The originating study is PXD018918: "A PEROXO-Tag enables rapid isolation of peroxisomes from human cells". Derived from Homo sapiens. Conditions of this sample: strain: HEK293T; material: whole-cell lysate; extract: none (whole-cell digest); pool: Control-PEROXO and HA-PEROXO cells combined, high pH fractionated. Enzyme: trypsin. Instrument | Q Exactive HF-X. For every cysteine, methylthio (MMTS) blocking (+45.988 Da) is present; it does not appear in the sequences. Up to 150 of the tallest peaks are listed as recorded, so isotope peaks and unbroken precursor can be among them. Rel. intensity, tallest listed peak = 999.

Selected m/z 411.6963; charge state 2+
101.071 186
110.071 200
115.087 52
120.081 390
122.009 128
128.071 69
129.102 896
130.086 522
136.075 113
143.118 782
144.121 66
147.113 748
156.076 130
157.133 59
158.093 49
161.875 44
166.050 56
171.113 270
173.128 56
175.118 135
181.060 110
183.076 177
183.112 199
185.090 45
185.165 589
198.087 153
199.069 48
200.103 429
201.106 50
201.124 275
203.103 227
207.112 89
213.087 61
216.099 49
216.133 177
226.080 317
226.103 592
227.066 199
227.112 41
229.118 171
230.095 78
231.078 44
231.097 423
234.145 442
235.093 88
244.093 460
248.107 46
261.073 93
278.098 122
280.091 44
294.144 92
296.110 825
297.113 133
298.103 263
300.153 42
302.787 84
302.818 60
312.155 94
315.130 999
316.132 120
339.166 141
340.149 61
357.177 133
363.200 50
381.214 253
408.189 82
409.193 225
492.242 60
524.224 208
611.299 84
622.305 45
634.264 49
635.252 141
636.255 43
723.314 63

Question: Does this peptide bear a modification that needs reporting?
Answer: No, none to report.

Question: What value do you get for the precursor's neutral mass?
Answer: 821.378 Da. Working: subtract the proton mass 1.00728 from the m/z, then multiply by 2.

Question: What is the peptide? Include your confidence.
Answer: VAQDLCK (prob. 98%)

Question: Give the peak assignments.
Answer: y_1+ = 147.113; y_2+ = 296.110; y_3+ = 409.193; y_4+ = 524.224; y_6+ = 723.314; b_2+ = 171.113; y_1-H2O+ = 129.102; y_1-NH3+ = 130.086; y_2-H2O+ = 278.098; y_5-H2O+ = 634.264; y_5-NH3+ = 635.252; a_2+ = 143.118; AQD internal = 315.130; QDL internal = 357.177; imm(Q) = 101.071; a_2+ isotope = 144.121; y_2+ isotope = 297.113; AQD internal isotope = 316.132; y_5-NH3+ isotope = 636.255

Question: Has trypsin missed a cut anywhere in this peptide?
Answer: None were missed.

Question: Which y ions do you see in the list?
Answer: y1, y2, y3, y4 and y6.